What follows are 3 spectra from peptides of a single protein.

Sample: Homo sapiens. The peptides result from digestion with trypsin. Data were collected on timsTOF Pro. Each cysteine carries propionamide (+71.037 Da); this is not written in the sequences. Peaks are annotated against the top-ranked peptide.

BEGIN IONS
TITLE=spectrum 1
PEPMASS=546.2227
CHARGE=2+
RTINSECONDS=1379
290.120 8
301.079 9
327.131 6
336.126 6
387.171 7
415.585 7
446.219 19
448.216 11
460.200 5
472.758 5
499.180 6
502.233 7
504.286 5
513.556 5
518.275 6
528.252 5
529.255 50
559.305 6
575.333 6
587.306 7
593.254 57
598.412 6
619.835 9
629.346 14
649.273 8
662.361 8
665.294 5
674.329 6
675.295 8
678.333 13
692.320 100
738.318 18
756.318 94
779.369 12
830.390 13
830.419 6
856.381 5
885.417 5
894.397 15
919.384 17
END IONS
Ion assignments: 692.320 [y(5)-CH4SO] | 756.318 [y(5)] | 593.254 [y(4)] | 529.255 [y(4)-CH4SO] | 446.219 [y(3)] | 738.318 [b(6)-CH4SO] | 919.384 [y(6)] | 290.120 [y(2)] | 336.126 [b(3)] | 499.180 [b(4)] | 460.200 [y(6)^2]
Candidate peptides:
1. DGYYM(ox)RPC (very high)

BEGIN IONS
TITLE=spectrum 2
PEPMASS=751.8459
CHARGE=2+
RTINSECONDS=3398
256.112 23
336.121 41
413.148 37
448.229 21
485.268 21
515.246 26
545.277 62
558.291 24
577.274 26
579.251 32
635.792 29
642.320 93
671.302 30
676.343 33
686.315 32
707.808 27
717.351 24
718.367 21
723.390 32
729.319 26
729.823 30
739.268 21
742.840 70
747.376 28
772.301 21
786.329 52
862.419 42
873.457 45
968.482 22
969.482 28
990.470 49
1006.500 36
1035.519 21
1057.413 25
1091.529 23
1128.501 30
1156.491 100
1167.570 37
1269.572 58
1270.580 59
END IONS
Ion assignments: 1156.491 [b(9)] | 742.840 [precursor-H2O^2] | 1270.580 [b(10)+i] | 1269.572 [b(10)] | 786.329 [b(6)] | 873.457 [y(7)] | 336.121 [b(3)] | 1167.570 [y(9)] | 1128.501 [a(9)] | 1057.413 [b(8)] | 717.351 [y(6)]
Candidate peptides:
1. DGYYMRPCVLTN (very high)

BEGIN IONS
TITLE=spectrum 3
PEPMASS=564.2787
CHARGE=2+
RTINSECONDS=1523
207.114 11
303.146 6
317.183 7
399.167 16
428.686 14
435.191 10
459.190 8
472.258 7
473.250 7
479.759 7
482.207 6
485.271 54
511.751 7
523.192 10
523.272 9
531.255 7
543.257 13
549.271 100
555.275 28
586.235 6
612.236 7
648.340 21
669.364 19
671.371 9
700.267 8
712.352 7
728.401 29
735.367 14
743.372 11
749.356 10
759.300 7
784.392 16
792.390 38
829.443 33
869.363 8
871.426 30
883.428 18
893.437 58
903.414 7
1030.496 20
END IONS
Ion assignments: 549.271 [y(5)] | 893.437 [y(9)] | 485.271 [y(5)-CH4SO] | 792.390 [y(8)] | 829.443 [y(9)-CH4SO] | 555.275 [precursor-H2O^2] | 648.340 [y(6)] | 735.367 [y(7)] | 207.114 [a(2)] | 435.191 [y(4)-NH3] | 671.371 [y(7)-CH4SO] | 531.255 [y(5)-H2O] | 511.751 [y(10)-H2O^2]
Candidate peptides:
1. SFTGSVPTGM(ox)K (high)
2. SFTGSVP(ox)TGMK (very low)
The peaks do not settle the modification site.

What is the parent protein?
4-trimethylaminobutyraldehyde dehydrogenase (ALDH9A1, P49189).

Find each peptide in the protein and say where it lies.
SFTGSVPTGMK (229-239), DGYYMRPC (369-376), DGYYMRPCVLTN (369-380).

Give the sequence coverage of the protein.
Sequence coverage is 5% (23 of 494 residues).